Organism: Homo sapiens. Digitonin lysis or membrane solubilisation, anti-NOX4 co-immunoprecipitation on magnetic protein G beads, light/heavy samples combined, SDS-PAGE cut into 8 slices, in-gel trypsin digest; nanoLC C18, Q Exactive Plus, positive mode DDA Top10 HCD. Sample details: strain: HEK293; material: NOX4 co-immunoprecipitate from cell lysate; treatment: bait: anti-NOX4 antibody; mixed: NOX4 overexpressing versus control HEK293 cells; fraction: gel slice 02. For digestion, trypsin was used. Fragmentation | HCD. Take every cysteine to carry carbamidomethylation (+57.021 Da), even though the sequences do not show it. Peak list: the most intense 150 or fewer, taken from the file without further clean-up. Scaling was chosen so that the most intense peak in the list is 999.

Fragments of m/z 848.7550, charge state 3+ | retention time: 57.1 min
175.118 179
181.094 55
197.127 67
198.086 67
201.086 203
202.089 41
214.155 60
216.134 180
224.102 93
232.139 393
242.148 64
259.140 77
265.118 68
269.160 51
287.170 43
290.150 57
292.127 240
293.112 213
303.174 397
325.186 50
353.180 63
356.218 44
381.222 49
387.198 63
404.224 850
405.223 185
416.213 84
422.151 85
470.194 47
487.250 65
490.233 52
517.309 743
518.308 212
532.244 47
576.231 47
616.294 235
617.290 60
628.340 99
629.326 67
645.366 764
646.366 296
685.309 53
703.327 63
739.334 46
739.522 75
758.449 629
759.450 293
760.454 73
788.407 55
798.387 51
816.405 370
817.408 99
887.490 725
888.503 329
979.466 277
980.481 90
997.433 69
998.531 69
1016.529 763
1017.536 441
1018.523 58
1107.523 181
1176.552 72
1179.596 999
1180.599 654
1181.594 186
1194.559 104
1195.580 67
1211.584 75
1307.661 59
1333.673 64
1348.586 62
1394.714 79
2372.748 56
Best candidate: SKAEAESLYQSK[Carbamyl]YEELQITAGR
Estimated confidence: near certain, 99%
Monoisotopic mass: 2543.2504 Da; Precursor error: -2.8 ppm; Share of listed intensity explained: 87%; Bonds covered: 20 of 21; From protein: Keratin, type II cytoskeletal 1 (KRT1, P04264); Organism: Homo sapiens; Observed mass: 2543.243 Da
Fragment matches: y1 (175.118), AE internal (201.086), AE internal M+1 (202.089), LQ-CO internal (214.155), b2 (216.134), y2 (232.139), LQ internal (242.148), SK[Carbamyl] internal (259.140), YE-CO internal (265.118), b3-H2O (269.160), b3 (287.170), YQ internal (292.127), YE internal (293.112), y3 (303.174), y4-NH3 (387.198), y4 (404.224), y4 M+1 (405.223), b4 (416.213), YEE internal (422.151), b5 (487.250), b9++ (490.233), y5 (517.309), y5 M+1 (518.308), b6 (616.294), y6-NH3 (628.340), y6 (645.366), y6 M+1 (646.366), b7-H2O (685.309), b7 (703.327), y7 (758.449), y7 M+1 (759.450), y7 M+2 (760.454), a8 (788.407), b8-H2O (798.387), b8 (816.405), b8 M+1 (817.408), y8 (887.490), b9 (979.466), y9-H2O (998.531), y9 (1016.529), y9 M+1 (1017.536), b10 (1107.523), b11-H2O (1176.552), y10 (1179.596), y10 M+1 (1180.599), y10 M+2 (1181.594), b11 (1194.559), y11-NH3 (1333.673)